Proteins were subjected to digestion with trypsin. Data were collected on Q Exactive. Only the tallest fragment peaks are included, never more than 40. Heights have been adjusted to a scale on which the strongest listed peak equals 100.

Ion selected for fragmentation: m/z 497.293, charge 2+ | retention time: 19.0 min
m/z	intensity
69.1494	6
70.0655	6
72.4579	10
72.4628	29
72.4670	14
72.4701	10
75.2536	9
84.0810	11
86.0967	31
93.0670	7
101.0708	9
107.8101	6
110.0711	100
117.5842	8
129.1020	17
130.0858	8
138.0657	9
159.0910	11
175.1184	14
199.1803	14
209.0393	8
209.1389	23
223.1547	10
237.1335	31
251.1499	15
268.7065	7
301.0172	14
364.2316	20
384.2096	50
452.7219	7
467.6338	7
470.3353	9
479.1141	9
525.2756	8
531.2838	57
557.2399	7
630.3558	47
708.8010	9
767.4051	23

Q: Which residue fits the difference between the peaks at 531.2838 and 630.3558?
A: The interval measures 99.0720 and matches valine (V), residue mass 99.0684.

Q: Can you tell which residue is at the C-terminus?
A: Residue: arginine (R).

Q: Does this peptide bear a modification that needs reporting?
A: Negative.

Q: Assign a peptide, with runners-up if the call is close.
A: LLHVSPTAR
Match probability: 0.98

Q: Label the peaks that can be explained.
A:
110.07  imm H
531.28  y5
384.21  y7++
630.36  y6
86.10  imm L/I
237.13  HV internal
767.41  y7
209.14  HV-CO internal
364.23  b3
251.15  LH internal
175.12  y1
199.18  a2
223.15  LH-CO internal
70.07  imm P